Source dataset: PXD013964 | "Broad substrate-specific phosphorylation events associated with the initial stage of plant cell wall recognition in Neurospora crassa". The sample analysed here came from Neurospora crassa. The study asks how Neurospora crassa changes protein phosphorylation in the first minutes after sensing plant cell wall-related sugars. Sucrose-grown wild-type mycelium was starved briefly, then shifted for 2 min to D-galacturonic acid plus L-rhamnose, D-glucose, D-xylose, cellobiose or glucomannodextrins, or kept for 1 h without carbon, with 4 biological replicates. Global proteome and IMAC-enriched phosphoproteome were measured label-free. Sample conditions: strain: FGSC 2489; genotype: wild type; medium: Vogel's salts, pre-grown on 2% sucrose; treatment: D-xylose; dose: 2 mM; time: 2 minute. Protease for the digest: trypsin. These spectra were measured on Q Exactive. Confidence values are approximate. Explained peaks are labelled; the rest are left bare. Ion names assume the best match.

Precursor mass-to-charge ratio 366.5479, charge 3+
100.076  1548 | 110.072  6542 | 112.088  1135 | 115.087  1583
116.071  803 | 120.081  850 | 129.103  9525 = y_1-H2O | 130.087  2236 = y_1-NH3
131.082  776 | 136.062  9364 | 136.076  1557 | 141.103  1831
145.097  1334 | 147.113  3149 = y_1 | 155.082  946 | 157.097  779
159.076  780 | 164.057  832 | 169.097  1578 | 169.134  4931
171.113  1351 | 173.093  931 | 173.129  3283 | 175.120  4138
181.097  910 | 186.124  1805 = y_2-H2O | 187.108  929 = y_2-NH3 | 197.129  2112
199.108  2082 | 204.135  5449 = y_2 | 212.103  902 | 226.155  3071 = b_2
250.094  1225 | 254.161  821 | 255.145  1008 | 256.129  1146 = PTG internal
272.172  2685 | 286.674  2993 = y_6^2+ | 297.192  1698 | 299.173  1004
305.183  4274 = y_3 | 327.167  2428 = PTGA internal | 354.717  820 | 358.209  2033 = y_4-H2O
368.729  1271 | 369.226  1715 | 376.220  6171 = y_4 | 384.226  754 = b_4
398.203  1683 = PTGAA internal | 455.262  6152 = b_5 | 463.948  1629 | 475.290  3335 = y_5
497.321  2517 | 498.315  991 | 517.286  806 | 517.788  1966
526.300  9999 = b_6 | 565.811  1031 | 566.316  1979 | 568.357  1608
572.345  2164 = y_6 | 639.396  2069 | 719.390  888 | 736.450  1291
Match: KPTGAAPVATGK
Chance of being right: 99%
Modifications: none; Formula: C48H84N14O15; Theoretical neutral mass: 1096.6241 Da; Precursor error: -2.0 ppm; Explained intensity: 46%; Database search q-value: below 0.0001; Organism: Neurospora crassa; Neutral mass: 1096.622 Da; Order not shown by the fragments: K1-P2, T3-G4